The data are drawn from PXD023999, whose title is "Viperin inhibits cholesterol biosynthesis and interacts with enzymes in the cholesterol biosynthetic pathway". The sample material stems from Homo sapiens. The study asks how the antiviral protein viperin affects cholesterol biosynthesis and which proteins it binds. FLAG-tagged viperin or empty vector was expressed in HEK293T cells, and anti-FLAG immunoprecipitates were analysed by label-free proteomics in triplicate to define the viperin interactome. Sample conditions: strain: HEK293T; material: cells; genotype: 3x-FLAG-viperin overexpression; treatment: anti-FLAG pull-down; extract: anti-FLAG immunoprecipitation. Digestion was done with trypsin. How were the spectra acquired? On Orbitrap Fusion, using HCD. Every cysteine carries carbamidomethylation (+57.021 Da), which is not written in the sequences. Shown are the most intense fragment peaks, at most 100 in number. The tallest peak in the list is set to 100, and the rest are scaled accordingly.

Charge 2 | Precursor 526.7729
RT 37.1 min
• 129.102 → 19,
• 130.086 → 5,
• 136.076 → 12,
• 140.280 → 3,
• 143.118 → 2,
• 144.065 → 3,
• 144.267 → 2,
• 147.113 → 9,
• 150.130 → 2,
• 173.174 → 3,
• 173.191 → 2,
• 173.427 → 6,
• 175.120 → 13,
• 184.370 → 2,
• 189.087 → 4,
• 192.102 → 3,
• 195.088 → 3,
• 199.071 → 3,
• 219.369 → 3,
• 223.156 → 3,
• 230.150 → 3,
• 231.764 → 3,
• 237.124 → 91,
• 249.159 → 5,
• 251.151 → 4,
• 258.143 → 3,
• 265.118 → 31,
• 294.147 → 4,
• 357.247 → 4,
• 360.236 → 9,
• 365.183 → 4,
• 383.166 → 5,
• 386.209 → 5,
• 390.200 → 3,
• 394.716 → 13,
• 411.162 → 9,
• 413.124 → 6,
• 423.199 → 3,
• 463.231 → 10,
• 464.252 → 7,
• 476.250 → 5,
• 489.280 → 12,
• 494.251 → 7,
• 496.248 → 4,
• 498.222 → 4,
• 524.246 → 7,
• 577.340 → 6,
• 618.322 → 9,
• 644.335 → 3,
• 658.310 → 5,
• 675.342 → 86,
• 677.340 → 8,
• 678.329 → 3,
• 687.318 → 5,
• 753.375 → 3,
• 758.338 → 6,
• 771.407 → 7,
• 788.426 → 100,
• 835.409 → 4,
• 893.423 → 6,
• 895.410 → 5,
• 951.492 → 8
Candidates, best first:
1) TYLGEEGKR (confidence 0.99)
PTMs: none; Calculated monoisotopic mass: 1051.5298 Da; Precursor error: +1.4 ppm; Share of listed intensity explained: 65%; Backbone bonds with an ion: 7 of 8; Residues the ladder does not order: G7-K8
Explained peaks:
136.08 imm. Y
175.12 y1
237.12 a2
265.12 b2
360.24 y3
386.21 y7-17^2+
394.72 y7^2+
476.25 y8^2+
489.28 y4
618.32 y5
658.31 y6-17
675.34 y6
771.41 y7-17
788.43 y7
951.49 y8